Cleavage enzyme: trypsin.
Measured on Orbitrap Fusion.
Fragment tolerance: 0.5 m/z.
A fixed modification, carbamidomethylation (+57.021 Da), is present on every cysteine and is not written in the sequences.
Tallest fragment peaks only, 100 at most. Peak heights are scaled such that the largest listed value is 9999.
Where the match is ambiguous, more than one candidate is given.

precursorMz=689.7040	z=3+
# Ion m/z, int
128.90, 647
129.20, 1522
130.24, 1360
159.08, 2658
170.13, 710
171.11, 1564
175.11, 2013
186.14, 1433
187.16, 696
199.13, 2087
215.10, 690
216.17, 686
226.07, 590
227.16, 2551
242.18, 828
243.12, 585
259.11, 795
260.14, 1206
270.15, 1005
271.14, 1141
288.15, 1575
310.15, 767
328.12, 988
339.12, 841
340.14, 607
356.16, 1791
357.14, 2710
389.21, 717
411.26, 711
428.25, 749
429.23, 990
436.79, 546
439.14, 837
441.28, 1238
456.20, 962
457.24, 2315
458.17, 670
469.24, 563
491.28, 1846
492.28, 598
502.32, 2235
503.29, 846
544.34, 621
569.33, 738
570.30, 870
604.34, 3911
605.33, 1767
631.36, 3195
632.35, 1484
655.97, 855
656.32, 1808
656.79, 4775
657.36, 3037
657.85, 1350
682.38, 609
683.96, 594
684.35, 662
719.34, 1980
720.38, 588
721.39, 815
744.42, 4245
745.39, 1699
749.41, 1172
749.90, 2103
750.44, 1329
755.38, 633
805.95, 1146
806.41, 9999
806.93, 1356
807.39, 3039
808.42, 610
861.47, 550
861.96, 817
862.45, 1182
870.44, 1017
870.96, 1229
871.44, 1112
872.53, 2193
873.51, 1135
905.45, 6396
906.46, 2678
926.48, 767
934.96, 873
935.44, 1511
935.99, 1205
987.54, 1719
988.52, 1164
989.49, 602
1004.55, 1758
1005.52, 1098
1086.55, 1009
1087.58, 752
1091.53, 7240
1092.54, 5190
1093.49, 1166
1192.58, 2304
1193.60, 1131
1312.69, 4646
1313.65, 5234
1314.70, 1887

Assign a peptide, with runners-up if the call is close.
* TPEELGKPEVDKLELVDR | very high, 99%

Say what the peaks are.
175.11  y1
389.21  y3
502.32  y4
631.36  y5
744.42  y6
872.53  y7
436.79  y7^2
987.54  y8
1086.55  y9
1312.69  y11
656.79  y11^2
721.39  y12^2
749.90  y13^2
806.41  y14^2
870.96  y15^2
934.96  y16^2
199.13  b2
328.12  b3
457.24  b4
570.30  b5
755.38  b7
491.28  b9^2
861.47  y15-H2O^2
310.15  b3-H2O
439.14  b4-H2O
171.11  a2
429.23  a4
683.96  prec-H2O^3
458.17  b4 isotope
503.29  y4 isotope
632.35  y5 isotope
745.39  y6 isotope
873.51  y7 isotope
988.52  y8 isotope
1087.58  y9 isotope

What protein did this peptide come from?
Valine--tRNA ligase (valS, Q10YZ0), residues 619 to 636.